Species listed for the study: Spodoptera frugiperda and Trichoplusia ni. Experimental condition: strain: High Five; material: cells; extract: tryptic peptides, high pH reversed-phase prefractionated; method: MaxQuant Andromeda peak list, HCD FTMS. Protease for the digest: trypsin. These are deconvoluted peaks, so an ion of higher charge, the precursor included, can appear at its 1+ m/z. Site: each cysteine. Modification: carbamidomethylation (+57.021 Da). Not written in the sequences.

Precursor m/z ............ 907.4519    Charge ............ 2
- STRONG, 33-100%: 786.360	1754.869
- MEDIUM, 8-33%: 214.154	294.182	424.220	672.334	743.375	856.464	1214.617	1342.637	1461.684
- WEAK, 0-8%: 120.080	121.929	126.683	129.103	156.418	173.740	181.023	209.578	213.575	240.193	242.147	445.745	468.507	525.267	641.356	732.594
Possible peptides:
- QLTEQTQELAFTNYK [0.99]
PTMs: none
Chemical formula: C80H124N20O28
Calculated mass: 1812.8894 Da
Error: -0.1 ppm
Bond coverage: 7 of 14
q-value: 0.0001
Measured neutral mass: 1812.889 Da
Order taken from the database: Q1-L2, T3-Q5, T6-E8, N13-K15
Peak assignments: 120.080 imm. F, 129.103 y1-H2O, 214.154 a2, 242.147 b2, 424.220 y3, 525.267 y4, 672.334 y5, 743.375 y6, 856.464 y7, 1214.617 y10